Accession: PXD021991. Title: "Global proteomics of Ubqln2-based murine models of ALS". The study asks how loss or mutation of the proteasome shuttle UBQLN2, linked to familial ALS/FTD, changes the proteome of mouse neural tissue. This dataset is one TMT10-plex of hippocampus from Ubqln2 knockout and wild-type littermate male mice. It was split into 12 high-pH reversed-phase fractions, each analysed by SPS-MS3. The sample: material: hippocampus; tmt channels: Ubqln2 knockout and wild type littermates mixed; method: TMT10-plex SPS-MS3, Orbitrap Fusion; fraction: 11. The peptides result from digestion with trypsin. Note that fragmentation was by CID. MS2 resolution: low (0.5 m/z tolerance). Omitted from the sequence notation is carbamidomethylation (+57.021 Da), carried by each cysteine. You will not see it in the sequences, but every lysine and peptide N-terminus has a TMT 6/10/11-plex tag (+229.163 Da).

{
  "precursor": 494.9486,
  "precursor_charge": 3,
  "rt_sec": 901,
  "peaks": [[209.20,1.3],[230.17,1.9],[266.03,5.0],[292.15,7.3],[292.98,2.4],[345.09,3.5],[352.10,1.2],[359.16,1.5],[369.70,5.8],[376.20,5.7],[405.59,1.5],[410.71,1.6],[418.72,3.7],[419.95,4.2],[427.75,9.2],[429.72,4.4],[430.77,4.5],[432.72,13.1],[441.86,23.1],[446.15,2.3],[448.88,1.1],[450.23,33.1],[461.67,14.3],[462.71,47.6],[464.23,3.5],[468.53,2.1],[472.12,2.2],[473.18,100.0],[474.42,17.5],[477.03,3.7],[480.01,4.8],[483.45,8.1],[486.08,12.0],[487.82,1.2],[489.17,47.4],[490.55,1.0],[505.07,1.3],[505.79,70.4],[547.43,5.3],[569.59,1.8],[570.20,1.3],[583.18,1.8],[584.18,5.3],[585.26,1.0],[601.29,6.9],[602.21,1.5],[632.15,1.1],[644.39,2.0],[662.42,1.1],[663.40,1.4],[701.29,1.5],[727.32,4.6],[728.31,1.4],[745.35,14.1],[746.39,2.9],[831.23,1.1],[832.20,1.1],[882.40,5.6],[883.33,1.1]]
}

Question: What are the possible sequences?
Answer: DTTPTHQPK (0.99)

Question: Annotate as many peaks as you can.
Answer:
y2 473.18
b7^2+ 505.79
parent-18^3+ 489.17
b6^2+ 441.86
b5 745.35
b6-18^2+ 432.72
y3 601.29
y4^2+ 369.70
y1 376.20
b6 882.40
b5-18 727.32
b1 345.09
b5 iso1 746.39
b2 446.15
b4 644.39
y3 iso1 602.21
b5-18 iso1 728.31
b6 iso1 883.33